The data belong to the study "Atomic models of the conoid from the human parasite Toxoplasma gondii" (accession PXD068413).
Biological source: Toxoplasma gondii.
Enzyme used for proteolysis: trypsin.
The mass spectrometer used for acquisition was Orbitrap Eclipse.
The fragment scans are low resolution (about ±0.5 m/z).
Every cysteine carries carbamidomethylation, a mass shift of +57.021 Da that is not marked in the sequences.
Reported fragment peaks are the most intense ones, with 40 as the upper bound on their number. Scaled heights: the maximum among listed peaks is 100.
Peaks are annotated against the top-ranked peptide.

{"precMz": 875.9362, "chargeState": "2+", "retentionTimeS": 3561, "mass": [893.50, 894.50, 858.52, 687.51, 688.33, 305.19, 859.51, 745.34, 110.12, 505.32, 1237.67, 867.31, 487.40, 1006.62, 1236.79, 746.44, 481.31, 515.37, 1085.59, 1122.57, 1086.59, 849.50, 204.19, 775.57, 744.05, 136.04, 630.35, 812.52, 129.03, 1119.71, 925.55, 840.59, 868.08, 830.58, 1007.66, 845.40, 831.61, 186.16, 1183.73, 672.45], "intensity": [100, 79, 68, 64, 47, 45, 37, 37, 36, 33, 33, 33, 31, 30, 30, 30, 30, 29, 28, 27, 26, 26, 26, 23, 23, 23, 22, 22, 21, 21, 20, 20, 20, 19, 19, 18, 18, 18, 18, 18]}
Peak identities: y2 (204.19), y3 (305.19), y5 (505.32), y9 (893.50), y10 (1006.62), y12 (1236.79), y13^2+ (687.51), y14^2+ (744.05), b4 (515.37), b5 (630.35), b6 (745.34), b7 (858.52), y2-18 (186.16), b7-18 (840.59), a7 (830.58), parent-18^2+ (867.31), immonium H (110.12), b7 13C (859.51), y10 13C (1007.66)
Hits: {"YTLHDDIPAGYSLTGK": "very high, 99%"}
Mods: none
Precursor error: +0.3 ppm
Intensity explained: 54%
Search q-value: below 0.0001
Protein: protein disulfide-isomerase (TGME49_238040, S8GGD3)
Residues: 149-164
Organism: Toxoplasma gondii
Stretches of unproven order: Y1-T2, P8-Y11, S12-L13, G15-K16